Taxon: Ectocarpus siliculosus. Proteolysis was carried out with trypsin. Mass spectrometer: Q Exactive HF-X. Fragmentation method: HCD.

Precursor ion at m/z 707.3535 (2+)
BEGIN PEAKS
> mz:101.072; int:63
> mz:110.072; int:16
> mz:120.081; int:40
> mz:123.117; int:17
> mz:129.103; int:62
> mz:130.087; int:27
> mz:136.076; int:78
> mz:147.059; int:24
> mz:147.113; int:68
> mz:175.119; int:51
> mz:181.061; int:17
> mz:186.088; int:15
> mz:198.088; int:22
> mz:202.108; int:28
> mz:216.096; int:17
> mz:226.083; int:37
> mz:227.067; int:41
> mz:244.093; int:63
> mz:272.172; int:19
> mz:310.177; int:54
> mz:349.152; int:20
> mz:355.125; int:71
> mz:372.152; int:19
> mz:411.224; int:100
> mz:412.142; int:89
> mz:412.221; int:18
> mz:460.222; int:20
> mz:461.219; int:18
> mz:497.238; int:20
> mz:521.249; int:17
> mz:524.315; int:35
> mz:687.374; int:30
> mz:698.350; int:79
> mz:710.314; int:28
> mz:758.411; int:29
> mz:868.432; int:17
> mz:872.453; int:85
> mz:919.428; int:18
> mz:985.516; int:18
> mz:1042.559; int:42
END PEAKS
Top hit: QDQGINAYITYK
Match confidence: 0.99
Other contenders: none
Modifications: none
Molecular formula: C63H96N16O21
Theoretical neutral mass: 1412.6936 Da
Error: -0.8 ppm
Explained intensity: 69%
Backbone bonds with an ion: 9 of 11
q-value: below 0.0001
Species: Ectocarpus siliculosus
Annotated peaks:
- 411.22: y3
- 872.45: y7
- 698.35: prec-H2O²⁺
- 136.08: imm. Y
- 355.13: b3-NH3
- 147.11: y1
- 101.07: a1
- 244.09: b2
- 129.10: y1-H2O
- 310.18: y2
- 1042.56: y9
- 227.07: b2-NH3
- 226.08: b2-H2O
- 524.32: y4
- 687.37: y5
- 758.41: y6
- 710.31: b7-NH3
- 130.09: y1-NH3
- 349.15: int NAY
- 372.15: b3
- 216.10: a2
- 186.09: int QG